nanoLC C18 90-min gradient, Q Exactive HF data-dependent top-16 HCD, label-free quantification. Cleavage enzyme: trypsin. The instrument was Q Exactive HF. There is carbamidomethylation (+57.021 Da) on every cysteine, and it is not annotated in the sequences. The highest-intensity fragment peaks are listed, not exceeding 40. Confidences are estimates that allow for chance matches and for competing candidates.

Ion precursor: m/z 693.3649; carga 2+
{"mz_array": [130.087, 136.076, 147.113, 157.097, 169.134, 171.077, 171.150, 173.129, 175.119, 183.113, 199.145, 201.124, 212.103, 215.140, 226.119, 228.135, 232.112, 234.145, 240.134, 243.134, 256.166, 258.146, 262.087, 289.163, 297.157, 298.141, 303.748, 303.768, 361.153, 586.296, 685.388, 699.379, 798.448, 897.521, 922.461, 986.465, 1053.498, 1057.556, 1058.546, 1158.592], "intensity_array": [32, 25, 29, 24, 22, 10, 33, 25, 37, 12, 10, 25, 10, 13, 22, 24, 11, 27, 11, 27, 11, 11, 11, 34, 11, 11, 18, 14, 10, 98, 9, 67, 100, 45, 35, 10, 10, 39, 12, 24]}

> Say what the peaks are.
| m/z | ion |
|---|---|
| 157.097 | int GV |
| 171.150 | int VV-CO |
| 173.129 | int VT-CO |
| 175.119 | y1 |
| 183.113 | int VT-H2O |
| 199.145 | int VV |
| 201.124 | int VT |
| 228.135 | b3 |
| 240.134 | int GVT-H2O |
| 258.146 | int GVT |
| 262.087 | int TC |
| 289.163 | y2 |
| 298.141 | int PAE |
| 361.153 | int VTC |
| 586.296 | y5 |
| 699.379 | y6 |
| 798.448 | y7 |
| 897.521 | y8 |
| 1057.556 | y9 |
| 1158.592 | y10 |

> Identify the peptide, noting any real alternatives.
1) AGVTCVVLPAENR: 99%

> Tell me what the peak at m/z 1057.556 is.
The ion y9 gives the peak at m/z 1057.556; it corresponds to the last 9 residues (CVVLPAENR), charge 1+.

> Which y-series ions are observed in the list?
y1, y2, y5, y6, y7, y8, y9 and y10.